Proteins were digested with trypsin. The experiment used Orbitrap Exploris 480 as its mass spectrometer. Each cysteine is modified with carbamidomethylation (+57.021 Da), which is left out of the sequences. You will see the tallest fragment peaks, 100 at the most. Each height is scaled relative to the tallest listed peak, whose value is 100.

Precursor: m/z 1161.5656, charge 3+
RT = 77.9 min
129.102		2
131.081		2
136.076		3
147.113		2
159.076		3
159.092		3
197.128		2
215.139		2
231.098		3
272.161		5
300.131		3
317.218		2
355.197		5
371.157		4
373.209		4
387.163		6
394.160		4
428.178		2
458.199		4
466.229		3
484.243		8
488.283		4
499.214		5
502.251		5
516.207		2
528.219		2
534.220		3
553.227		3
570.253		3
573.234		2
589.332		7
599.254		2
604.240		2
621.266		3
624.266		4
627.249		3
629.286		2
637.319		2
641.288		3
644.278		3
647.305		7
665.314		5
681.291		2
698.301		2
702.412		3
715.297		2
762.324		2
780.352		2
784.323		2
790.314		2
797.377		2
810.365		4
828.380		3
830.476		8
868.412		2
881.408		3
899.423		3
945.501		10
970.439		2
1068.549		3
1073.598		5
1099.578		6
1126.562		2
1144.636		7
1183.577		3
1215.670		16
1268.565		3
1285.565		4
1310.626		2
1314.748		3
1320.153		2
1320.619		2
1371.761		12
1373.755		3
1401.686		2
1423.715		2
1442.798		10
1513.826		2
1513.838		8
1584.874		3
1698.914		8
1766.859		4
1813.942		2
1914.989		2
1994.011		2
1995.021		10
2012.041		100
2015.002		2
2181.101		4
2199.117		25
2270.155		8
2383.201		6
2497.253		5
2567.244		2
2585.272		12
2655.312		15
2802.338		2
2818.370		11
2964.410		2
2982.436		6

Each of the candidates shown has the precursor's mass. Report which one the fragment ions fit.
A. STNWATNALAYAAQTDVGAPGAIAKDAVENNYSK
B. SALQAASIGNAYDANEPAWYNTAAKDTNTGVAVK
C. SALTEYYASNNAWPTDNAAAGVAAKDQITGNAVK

C, that is, SALTEYYASNNAWPTDNAAAGVAAKDQITGNAVK.

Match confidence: almost certain, 99%
What each peak is: y21 = 2012.041, y12 = 1215.670, y27 = 2655.312, y14 = 1371.761, y28 = 2818.370, y15 = 1442.798, y21-NH3 = 1995.021, y9 = 945.501, y16 = 1513.838, y8 = 830.476, b5-H2O = 484.243, y18 = 1698.914, y11 = 1144.636, b6-H2O = 647.305, y6 = 589.332, y24 = 2383.201, internal ASNN = 387.163, y10 = 1073.598, b3 = 272.161, b4-H2O = 355.197, b6 = 665.314, internal PTDNA = 499.214, b5 = 502.251, y25 = 2497.253, b7-H2O = 810.365, b4 = 373.209, internal TEY = 394.160, b12 = 1285.565, y22-NH3 = 2181.101, y5 = 488.283, internal PTDNAA = 570.253, b8 = 899.423, b7 = 828.380, b2 = 159.076, y17 = 1584.874, Y immonium = 136.076, internal TE = 231.098, internal NNA = 300.131, W immonium = 159.092, y7 = 702.412, y13 = 1314.748, b8-H2O = 881.408, y23-NH3++ = 1126.562, y26-NH3 = 2567.244, y20 = 1914.989, internal PTDN = 428.178, internal LT = 215.139, a6 = 637.319, internal LT-H2O = 197.128, a2 = 131.081, y1-H2O = 129.102, y29-NH3 = 2964.410, y3 = 317.218, y19 = 1813.942, y1 = 147.113